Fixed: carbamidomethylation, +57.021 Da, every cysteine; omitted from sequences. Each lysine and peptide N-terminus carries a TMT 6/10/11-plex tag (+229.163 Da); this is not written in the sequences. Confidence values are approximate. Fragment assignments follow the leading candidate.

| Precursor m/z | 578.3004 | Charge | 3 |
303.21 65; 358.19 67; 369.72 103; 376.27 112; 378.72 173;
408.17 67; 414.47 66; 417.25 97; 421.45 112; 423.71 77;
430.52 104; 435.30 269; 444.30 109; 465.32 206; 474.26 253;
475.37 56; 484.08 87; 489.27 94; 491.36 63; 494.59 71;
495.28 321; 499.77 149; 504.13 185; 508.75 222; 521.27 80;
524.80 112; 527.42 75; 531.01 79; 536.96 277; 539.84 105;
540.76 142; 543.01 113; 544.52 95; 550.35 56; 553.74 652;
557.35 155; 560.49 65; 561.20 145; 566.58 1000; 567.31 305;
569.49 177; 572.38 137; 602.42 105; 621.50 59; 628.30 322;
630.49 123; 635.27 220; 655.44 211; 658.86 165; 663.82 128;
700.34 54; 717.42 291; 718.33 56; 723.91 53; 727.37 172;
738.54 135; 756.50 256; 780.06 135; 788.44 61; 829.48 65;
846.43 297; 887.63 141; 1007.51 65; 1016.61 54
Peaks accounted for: 303.21 [y2], 417.25 [y3], 474.26 [y4], 602.42 [y5], 846.43 [y7], 423.71 [y7++], 489.27 [y8++], 539.84 [y9++], 414.47 [b2], 527.42 [b3], 655.44 [b4], 756.50 [b5], 887.63 [b6], 444.30 [b6++], 1016.61 [b7], 508.75 [b7++], 566.58 [b8++], 630.49 [b9++], 658.86 [b10++], 780.06 [b12++], 700.34 [y6-NH3], 738.54 [b5-H2O], 435.30 [b6-H2O++], 499.77 [b7-H2O++], 557.35 [b8-H2O++], 621.50 [b9-H2O++], 572.38 [prec-H2O+++], 475.37 [y4 iso1]
Interpretation: ALLQTMEDQGNQR, probability 99%
Modified residues: only the fixed ones
Chemical formula: C68[13C]4H122N21[15N]O25S
Calculated mass: 1731.8777 Da
Intensity explained: 46%
Source protein: Importin-5 (IPO5, O00410)
Organism: Homo sapiens
Observed mass: 1731.879 Da
Termini: one end was not made by the enzyme

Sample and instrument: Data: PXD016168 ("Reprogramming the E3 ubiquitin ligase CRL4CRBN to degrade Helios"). The sample material stems from Homo sapiens. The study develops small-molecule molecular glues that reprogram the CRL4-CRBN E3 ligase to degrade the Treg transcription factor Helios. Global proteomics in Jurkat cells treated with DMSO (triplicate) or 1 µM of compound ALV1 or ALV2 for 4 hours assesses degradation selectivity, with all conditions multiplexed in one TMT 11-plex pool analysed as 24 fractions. Sample details: run type: fraction series; strain: Jurkat; material: cells; health: T-cell acute lymphoblastic leukemia cell line; time: 4 hours; tmt channels: vehicle (DMSO) x3, ALV1 1 µM, ALV2 1 µM; fraction: 12. Protease: trypsin. The spectra come from Orbitrap Fusion Lumos, and fragmentation was by CID. Fragment masses are of low resolution, good to about 0.5 m/z.